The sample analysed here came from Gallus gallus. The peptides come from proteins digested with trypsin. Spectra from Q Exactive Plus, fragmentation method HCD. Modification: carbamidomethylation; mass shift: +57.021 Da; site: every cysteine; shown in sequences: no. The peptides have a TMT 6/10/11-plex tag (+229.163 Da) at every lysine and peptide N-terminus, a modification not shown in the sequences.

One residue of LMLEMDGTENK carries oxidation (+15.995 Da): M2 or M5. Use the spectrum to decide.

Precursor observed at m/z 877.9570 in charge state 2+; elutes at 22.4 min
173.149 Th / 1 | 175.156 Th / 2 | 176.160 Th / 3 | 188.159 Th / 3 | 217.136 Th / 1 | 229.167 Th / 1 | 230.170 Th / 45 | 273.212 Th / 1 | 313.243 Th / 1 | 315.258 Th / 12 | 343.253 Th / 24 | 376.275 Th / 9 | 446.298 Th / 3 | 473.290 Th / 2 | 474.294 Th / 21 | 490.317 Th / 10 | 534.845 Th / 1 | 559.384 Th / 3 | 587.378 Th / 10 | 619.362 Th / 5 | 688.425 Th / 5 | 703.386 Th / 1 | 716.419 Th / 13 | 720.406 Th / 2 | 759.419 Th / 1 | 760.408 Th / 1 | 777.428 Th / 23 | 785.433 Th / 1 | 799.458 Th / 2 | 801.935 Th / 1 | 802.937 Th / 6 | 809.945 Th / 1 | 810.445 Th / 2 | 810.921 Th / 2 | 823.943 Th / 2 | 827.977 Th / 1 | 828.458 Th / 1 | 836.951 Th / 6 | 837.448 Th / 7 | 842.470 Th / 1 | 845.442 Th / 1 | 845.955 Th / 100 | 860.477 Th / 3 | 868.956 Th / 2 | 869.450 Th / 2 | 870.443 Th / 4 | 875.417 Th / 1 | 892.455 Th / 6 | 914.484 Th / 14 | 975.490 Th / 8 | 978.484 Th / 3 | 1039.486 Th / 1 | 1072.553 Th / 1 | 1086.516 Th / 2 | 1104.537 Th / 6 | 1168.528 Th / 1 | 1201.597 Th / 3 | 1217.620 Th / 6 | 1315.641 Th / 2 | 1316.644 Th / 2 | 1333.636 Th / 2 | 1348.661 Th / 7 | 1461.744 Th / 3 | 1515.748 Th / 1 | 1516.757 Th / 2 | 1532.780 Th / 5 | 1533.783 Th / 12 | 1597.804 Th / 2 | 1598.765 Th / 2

Result: site M5, LMLEM[+15.9949]DGTENK. The site that agrees with b2 at 474.294, b3 at 587.378 and b4 at 716.419 is M5 and not M2.

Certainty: high
Fragment assignments: 230.170 [intact tag]; 315.258 [a1]; 343.253 [b1]; 376.275 [y1]; 446.298 [a2]; 473.290 [y2-NH3]; 474.294 [b2]; 490.317 [y2]; 559.384 [a3]; 587.378 [b3]; 619.362 [y3]; 688.425 [a4]; 703.386 [y4-NH3]; 716.419 [b4]; 720.406 [y4]; 759.419 [y5-H2O]; 760.408 [y5-NH3]; 777.428 [y5]; 799.458 [b5-CH4SO]; 845.442 [b5-H2O]; 845.955 [prec-CH4SO^2]; 868.956 [prec-H2O^2]; 869.450 [prec-H2O^2+i]; 892.455 [y6]; 914.484 [b6-CH4SO]; 975.490 [y7-CH4SO]; 978.484 [b6]; 1039.486 [y7]; 1072.553 [b8-CH4SO]; 1104.537 [y8-CH4SO]; 1168.528 [y8]; 1201.597 [b9-CH4SO]; 1217.620 [y9-CH4SO]; 1315.641 [b10-CH4SO]; 1316.644 [b10-CH4SO+i]; 1348.661 [y10-CH4SO]